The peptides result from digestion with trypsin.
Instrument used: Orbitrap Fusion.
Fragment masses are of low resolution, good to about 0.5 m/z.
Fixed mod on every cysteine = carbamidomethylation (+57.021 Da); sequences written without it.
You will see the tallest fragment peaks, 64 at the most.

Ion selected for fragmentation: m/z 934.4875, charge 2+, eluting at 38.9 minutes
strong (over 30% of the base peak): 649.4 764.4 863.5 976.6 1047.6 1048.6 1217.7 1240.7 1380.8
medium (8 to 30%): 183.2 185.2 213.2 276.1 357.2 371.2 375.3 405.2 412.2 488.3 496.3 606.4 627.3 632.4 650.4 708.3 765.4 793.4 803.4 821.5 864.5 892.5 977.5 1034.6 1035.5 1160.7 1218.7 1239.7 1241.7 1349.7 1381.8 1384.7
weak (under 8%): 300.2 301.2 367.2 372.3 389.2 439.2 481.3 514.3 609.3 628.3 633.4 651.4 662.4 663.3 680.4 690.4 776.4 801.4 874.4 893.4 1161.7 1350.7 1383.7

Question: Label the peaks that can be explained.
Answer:
367.2: y3
481.3: y4
649.4: y6
764.4: y7
863.5: y8
976.6: y9
1047.6: y10
1160.7: y11
1217.7: y12
609.3: y12++
1380.8: y13
213.2: b2
300.2: b3
357.2: b4
488.3: b5
651.4: b6
708.3: b7
821.5: b8
892.5: b9
632.4: y6-NH3
690.4: b7-H2O
803.4: b8-H2O
874.4: b9-H2O
185.2: a2
680.4: a7
793.4: a8
650.4: y6 M+1
765.4: y7 M+1
864.5: y8 M+1
893.4: b9 M+1
977.5: y9 M+1
1048.6: y10 M+1
1161.7: y11 M+1
1218.7: y12 M+1
1381.8: y13 M+1

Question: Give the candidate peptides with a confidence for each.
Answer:
1) VLSGMYGIAIVDPANGYK	confident, 99%